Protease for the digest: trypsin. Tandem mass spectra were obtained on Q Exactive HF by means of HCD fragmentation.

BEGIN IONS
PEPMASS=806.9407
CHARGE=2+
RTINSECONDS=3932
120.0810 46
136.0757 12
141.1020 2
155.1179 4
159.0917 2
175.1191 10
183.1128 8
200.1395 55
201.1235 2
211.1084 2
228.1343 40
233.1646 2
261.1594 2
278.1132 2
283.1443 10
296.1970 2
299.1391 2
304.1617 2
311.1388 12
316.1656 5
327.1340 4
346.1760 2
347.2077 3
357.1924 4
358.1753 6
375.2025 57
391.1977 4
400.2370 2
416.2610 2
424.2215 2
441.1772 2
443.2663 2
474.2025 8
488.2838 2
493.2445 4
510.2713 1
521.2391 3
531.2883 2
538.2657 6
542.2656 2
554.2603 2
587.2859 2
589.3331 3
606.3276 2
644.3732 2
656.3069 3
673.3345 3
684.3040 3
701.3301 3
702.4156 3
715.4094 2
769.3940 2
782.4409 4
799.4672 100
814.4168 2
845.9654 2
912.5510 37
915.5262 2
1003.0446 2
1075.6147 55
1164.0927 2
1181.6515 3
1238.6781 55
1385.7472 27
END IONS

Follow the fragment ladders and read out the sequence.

A precursor at m/z 806.9407 with charge 2+ means a neutral mass of 1611.867 Da.

The y series is read from the C-terminus and starts from water plus a proton (19.018):
y1 175.1191: +156.1013 = R
y2 304.1617: +129.0426 = E
y4 488.2838: +184.1221 = a gap, perhaps A + L/I
y5 589.3331: +101.0493 = T
y6 702.4156: +113.0825 = L/I
y7 799.4672: +97.0516 = P
y8 912.5510: +113.0838 = L/I
y9 1075.6147: +163.0637 = Y
y11 1385.7472: +310.1325 = a gap, perhaps F + Y
Gap between the last y ion and the whole peptide (MH+): 227.13 = a gap, perhaps A + R, or L/I + N, or Q + V

b ladder from the N-terminus, baseline proton = 1.007:
b2 228.1343: +227.1270 = a gap, perhaps A + R, or L/I + N, or Q + V
b3 375.2025: +147.0682 = F
b4 538.2657: +163.0632 = Y
b5 701.3301: +163.0644 = Y
b6 814.4168: +113.0867 = L/I
b(n) 1238.6781: +424.2613 = a stretch of undetermined residues
From the end of the b ladder to the whole peptide (MH+, less water): 356.19 = a stretch of undetermined residues

Joining the ladders at b 1238.6781 and y 488.2838: 113.08 = L/I
Joining the ladders at b 1238.6781 and y 304.1617: 71.04 = A

Result: (227.1270 Da)FYYLPLTLAER, incomplete where a mass is shown. L = Leu or Ile.

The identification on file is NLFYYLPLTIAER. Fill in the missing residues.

227.1270: NL, 227.127 by calculation
Its calculated mass is 1611.866 Da, and the precursor gives 1611.867.

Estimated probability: 99%
Labelled peaks:
y7 799.4672
b3 375.2025
b10 1238.6781
y9 1075.6147
a2 200.1395
Imm-F 120.0810
b2 228.1343
y8 912.5510
y11 1385.7472
Imm-Y 136.0757
internal-FY 311.1388
y1 175.1191
internal-FY-CO 283.1443
internal-FYY 474.2025
b3-NH3 358.1753
b4 538.2657
b3-H2O 357.1924
internal-YY 327.1340
y7-NH3 782.4409
b5 701.3301
a3 347.2077
b4-NH3 521.2391
y5 589.3331
b5-NH3 684.3040
a5 673.3345
y6 702.4156
y7 2+ 400.2370
internal-LFY 424.2215
internal-LF 261.1594
y4 488.2838
y2 304.1617
internal-YY-CO 299.1391
b2-NH3 211.1084
b6 814.4168
internal-LF-CO 233.1646
internal-LFYY 587.2859
a4 510.2713